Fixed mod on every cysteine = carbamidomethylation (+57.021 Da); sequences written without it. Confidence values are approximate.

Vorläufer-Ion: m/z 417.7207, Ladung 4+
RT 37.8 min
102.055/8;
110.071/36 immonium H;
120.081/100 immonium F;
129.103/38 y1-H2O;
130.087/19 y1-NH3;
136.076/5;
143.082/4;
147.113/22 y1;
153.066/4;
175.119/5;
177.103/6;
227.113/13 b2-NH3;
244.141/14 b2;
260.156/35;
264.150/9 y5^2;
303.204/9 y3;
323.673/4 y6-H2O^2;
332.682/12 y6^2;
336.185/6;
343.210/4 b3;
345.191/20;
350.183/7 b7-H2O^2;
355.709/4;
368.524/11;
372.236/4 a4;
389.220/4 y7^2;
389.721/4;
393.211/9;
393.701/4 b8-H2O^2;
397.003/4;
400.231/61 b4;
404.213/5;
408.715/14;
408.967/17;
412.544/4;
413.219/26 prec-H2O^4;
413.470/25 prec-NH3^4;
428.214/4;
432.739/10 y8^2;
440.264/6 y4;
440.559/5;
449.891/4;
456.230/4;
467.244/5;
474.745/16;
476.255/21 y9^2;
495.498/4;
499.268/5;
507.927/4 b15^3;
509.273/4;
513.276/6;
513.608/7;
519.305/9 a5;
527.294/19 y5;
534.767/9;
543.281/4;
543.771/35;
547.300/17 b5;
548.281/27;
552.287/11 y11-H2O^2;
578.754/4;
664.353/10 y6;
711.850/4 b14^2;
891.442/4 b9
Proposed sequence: SRVGFST[Dehydrated]SSLHSHGVK
P(correct): 0.45
Could also be: SRVGFS[Dehydrated]TSSLHSHGVK - 0.35; SRVGFSTS[Dehydrated]SLHSHGVK - 0.10
These differ only in where the modification sits.

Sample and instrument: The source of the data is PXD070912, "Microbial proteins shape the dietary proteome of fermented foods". Enzyme used for proteolysis: trypsin. Spectra from Orbitrap Exploris 480, fragmentation method HCD.